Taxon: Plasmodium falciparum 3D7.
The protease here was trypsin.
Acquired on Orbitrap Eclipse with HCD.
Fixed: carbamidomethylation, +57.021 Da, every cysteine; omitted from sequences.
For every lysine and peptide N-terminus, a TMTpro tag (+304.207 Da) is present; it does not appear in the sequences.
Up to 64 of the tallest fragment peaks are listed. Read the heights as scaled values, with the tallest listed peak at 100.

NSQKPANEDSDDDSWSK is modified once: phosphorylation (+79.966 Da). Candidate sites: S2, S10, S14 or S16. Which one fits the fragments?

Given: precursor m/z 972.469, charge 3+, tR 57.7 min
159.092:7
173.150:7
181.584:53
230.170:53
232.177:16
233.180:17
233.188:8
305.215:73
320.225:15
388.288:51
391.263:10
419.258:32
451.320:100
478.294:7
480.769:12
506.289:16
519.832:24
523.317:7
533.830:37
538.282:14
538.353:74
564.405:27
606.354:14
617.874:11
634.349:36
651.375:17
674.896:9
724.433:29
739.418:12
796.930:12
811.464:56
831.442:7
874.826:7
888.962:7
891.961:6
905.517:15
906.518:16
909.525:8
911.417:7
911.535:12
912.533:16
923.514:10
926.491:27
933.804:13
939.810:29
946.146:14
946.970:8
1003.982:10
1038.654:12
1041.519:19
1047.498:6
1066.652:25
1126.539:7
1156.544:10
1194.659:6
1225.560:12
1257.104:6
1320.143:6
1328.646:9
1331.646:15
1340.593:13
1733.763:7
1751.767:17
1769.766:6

S10 carries the modification: NSQKPANEDS[Phospho]DDDSWSK. Localization to S10 is in line with y4 at 811.464, y5 at 926.491 and y6 at 1041.519; localization to S14 is not. Ion(s) y2 at 538.353, y3 at 724.433 and y4 at 811.464: match for S10, no match for S16. Supporting ion data: b4++ at 533.830, b3 at 634.349 and b4 at 1066.652. Fit: S10, not S2.

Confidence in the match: very strong
Peak assignments:
m/z 159.092: immonium W
m/z 305.215: tag ion
m/z 391.263: a1
m/z 419.258: b1
m/z 451.320: y1
m/z 478.294: a2
m/z 506.289: b2
m/z 533.830: b4++
m/z 538.353: y2
m/z 606.354: a3
m/z 617.874: b6++
m/z 634.349: b3
m/z 674.896: b7++
m/z 724.433: y3
m/z 739.418: b8++
m/z 796.930: b9++
m/z 811.464: y4
m/z 831.442: b10-H3PO4++
m/z 888.962: b11-H3PO4++
m/z 926.491: y5
m/z 939.810: parent-H3PO4+++
m/z 1003.982: b13-H3PO4++
m/z 1038.654: a4
m/z 1041.519: y6
m/z 1047.498: b14-H3PO4++
m/z 1066.652: b4
m/z 1156.544: y7
m/z 1225.560: y8-H3PO4
m/z 1340.593: y9-H3PO4
m/z 1751.767: y13-H3PO4